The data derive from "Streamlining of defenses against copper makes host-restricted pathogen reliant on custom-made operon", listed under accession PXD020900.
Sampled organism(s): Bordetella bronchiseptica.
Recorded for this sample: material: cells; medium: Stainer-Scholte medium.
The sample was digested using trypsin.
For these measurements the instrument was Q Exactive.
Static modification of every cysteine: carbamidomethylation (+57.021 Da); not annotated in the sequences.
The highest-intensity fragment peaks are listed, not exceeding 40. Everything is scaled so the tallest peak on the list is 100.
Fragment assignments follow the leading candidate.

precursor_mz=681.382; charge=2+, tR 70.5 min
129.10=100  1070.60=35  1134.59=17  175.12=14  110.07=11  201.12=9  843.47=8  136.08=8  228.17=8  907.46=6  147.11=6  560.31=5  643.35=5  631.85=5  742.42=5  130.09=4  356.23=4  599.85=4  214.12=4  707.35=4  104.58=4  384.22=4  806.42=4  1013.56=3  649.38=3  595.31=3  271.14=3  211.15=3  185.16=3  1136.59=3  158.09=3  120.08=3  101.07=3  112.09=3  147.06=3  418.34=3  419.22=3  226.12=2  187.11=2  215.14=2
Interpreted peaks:
y(1) 175.12
y(5) 560.31
y(6) 707.35
y(7) 806.42
y(8) 907.46
y(11) 1134.59
y(12)^2 631.85
b(2) 228.17
y(1)-NH3 158.09
y(6)-CH4SO 643.35
y(7)-CH4SO 742.42
y(8)-CH4SO 843.47
y(10)-CH4SO 1013.56
y(11)-CH4SO 1070.60
y(12)-CH4SO^2 599.85
b(2)-NH3 211.15
precursor-CH4SO^2 649.38
internal KGGL 356.23
Imm-R-NH3 112.09
Proposed peptides:
#1 VKGGLTVM[Oxidation]TNGIR: high
Formula: C57H104N18O18S | Monoisotopic mass: 1360.7497 Da | Intensity explained: 43% | Bond coverage: 7 of 12 | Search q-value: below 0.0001 | Protein match: 30S ribosomal protein S1 (rpsA, A0ABR4RBB5) | Position in protein: 126-138 | Species: Bordetella bronchiseptica | Order not shown by the fragments: G3-L5, T9-I12